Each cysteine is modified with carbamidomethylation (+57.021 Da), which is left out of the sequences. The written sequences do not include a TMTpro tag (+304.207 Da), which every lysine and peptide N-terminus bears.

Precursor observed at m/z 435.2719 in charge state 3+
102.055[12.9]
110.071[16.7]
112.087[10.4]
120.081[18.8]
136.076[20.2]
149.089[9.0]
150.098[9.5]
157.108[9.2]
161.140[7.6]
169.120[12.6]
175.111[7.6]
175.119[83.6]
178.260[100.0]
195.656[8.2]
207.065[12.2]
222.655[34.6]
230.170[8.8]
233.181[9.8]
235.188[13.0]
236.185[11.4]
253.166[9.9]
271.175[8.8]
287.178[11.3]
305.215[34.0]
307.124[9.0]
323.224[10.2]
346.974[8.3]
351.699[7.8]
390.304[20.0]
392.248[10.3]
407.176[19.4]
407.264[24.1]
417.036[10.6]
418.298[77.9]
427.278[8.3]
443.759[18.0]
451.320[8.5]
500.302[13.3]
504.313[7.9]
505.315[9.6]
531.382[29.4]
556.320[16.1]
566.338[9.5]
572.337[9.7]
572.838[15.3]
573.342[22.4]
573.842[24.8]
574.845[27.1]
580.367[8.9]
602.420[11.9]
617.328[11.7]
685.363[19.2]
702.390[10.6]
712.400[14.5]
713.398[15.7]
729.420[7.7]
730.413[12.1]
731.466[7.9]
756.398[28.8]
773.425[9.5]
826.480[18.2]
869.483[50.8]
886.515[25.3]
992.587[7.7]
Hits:
1. LLAEERLR (65%)
2. LLEAERLR (10%)
3. something unlisted (25%)
The order of two neighbouring residues is in doubt.
Neutral mass: 1302.794 Da
Marked peaks, assuming the first:
175.119 y1
222.655 y3++
573.342 y4
287.178 y4++
702.390 y5
351.699 y5++
773.425 y6
886.515 y7
443.759 y7++
418.298 b1
531.382 b2
602.420 b3
731.466 b4
157.108 y1-H2O
271.175 y2-NH3
427.278 y3-NH3
556.320 y4-NH3
685.363 y5-NH3
756.398 y6-NH3
869.483 y7-NH3
390.304 a1
102.055 immonium E
112.087 immonium R-NH3
305.215 whole tag

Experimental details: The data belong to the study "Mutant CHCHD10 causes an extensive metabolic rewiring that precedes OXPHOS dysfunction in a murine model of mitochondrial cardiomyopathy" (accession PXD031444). Taxonomy: Mus musculus. Experimental condition: material: heart. Proteins were digested with trypsin. These are HCD spectra acquired on Orbitrap Fusion Lumos.